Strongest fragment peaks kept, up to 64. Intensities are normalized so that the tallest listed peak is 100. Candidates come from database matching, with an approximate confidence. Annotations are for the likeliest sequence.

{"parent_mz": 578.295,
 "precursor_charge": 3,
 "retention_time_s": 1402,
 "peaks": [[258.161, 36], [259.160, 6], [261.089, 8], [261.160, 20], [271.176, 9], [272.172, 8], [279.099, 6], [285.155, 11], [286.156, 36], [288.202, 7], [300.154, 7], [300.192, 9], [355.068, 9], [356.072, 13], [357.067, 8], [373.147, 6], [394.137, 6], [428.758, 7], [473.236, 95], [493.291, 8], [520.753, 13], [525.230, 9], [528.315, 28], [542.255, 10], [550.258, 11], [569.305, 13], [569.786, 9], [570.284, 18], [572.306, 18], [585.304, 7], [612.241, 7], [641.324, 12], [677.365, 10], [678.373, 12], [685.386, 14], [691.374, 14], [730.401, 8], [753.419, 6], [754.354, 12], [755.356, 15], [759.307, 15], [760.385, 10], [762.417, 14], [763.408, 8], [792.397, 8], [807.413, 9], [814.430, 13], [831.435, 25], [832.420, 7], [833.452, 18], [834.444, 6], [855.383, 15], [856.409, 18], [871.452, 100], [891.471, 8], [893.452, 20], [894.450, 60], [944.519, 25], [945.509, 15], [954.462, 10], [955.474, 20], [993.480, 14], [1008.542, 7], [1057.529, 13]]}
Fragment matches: 528.315 is y(5) | 691.374 is y(6) +Y | 762.417 is y(7) +A | 833.452 is y(8) +A | 993.480 is y(9) +C[Carbamidomethyl] | 542.255 is b(5) | 641.324 is b(6) +V | 300.192 is y(3)-NH3 | 525.230 is b(5)-NH3
Leading candidate: QDGQLVVC[Carbamidomethyl]AAYPNAVK (90%)
Modified residues: carbamidomethylation on C8 | Elemental formula: C75H121N21O24S | Calculated monoisotopic mass: 1731.8614 Da | Share of listed intensity explained: 13% | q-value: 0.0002 | Observed mass: 1731.863 Da | Termini: one end was not made by the enzyme

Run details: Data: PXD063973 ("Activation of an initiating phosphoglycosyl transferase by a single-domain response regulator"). Organism: Myxococcus xanthus DK 1622. The sample: strain: DK1622 background; material: cells. Proteins were digested with trypsin. For these measurements the instrument was Orbitrap Exploris 480 and fragmentation was done by HCD.